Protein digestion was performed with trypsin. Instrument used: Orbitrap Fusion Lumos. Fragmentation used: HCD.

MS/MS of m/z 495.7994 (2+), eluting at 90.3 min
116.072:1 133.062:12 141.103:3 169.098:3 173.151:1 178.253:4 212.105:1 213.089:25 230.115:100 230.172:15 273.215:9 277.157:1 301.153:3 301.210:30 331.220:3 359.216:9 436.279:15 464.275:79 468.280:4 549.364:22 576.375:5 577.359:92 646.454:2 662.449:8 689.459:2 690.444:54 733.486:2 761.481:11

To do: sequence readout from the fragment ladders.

The neutral mass of the precursor (m/z 495.7994, 2+) is 989.584 Da.

y ladder, read from the C-terminal end, beginning with water plus a proton (19.018):
y1 133.062: +114.044 = N
y2 230.115: +97.053 = P
y3 301.153: +71.038 = A
Mass difference, last y ion to MH+: 689.44 = a stretch that the mass alone does not identify

Take a proton (1.007) as the start and read the b series from the N-terminus:
b1 301.210: +300.203 = A with the terminal +229.16
b2 464.275: +163.065 = Y
b3 577.359: +113.084 = L/I
b4 690.444: +113.085 = L/I
b5 761.481: +71.037 = A
From the final b ion to the whole peptide (MH+ minus water): 211.10 = perhaps N + P (order unknown)

The matched sequence, [+229.1629]-AYILAPN, has a theoretical mass of 989.575 Da. The mass differences alone cannot distinguish L from I.

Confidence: 99%
Ions assigned:
- y1, 133.06
- internal AP-CO, 141.10
- internal AP, 169.10
- y2-H2O, 212.11
- y2-NH3, 213.09
- y2, 230.12
- whole tag, 230.17
- a1, 273.22
- internal YI, 277.16
- y3, 301.15
- b1, 301.21
- a2, 436.28
- b2, 464.28
- a3, 549.36
- b3, 577.36
- a4, 662.45
- b4, 690.44
- a5, 733.49
- b5, 761.48